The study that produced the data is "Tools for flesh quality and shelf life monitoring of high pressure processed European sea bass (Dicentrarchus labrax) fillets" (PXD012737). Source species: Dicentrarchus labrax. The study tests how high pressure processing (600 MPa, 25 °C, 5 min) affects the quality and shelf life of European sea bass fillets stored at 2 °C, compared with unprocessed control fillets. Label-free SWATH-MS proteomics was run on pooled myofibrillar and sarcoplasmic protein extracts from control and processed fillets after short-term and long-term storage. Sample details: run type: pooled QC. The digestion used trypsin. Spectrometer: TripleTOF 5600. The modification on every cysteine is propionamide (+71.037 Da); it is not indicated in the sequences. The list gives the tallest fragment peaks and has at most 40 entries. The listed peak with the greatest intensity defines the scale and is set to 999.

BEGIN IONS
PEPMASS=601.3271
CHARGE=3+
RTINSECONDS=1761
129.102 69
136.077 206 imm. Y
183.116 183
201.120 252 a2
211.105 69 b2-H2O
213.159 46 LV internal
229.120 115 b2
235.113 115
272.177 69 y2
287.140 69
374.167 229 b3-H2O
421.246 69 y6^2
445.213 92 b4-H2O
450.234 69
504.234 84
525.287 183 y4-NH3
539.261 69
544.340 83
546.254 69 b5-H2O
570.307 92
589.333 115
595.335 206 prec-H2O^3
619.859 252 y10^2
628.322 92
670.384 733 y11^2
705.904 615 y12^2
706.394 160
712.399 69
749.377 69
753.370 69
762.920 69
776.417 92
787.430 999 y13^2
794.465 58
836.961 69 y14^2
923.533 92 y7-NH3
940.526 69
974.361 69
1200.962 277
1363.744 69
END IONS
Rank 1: EVYATNALVLWNRPR
How sure: 0.99
Calculated mass: 1800.9635 Da
Backbone bonds with an ion: 7 of 14
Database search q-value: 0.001
From protein: Titin (A0A8P4FY84)
Residues whose order the peaks leave open: N6-V9, L10-R13, P14-R15